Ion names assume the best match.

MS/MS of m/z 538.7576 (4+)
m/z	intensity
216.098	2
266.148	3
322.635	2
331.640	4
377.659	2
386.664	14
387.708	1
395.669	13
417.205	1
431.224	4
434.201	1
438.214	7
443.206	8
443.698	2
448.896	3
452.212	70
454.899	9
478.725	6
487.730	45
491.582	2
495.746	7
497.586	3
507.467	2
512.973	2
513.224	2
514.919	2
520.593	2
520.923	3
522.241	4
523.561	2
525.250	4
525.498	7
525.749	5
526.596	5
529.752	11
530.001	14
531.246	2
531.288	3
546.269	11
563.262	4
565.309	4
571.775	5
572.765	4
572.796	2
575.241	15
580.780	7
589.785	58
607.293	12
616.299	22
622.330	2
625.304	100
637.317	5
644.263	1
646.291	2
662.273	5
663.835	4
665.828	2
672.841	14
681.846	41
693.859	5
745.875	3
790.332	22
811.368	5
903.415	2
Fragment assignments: int. SQ 216.098; y5^2 266.148; b6-18^2 322.635; b6^2 331.640; b7-18^2 386.664; y7^2 387.708; b7^2 395.669; y12^3 417.205; y8^2 431.224; b8-18^2 443.206; b8-17^2 443.698; b8^2 452.212; y13^3 454.899; b9-18^2 478.725; b9^2 487.730; y9^2 495.746; y14^3 497.586; b10-18^2 522.241; y15^3 526.596; b10^2 531.246; y5 531.288; y10^2 546.269; b11-18^2 572.765; b5 575.241; y11-18^2 580.780; y11^2 589.785; y12-18^2 616.299; y12^2 625.304; b6-18 644.263; b12^2 646.291; b6 662.273; y13-18^2 672.841; y13^2 681.846; y14^2 745.875; b7 790.332; b15^2 811.368; b8 903.415
Rank 1: RDSSESQLASTESDKPTTGR
Probability: 99%
Other possibilities: n/a
Elemental formula: C84H142N28O38; Theoretical neutral mass: 2151.0040 Da; Bonds covered: 10 of 19; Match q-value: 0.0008; Protein's organism: Mus musculus; Measured neutral mass: 2151.001 Da

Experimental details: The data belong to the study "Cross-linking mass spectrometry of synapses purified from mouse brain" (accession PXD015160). Sample: Mus musculus. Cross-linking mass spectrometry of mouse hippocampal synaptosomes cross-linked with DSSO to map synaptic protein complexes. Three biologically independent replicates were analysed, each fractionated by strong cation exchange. Digestion of the proteins employed trypsin. Recorded with CID fragmentation (instrument: LTQ Orbitrap).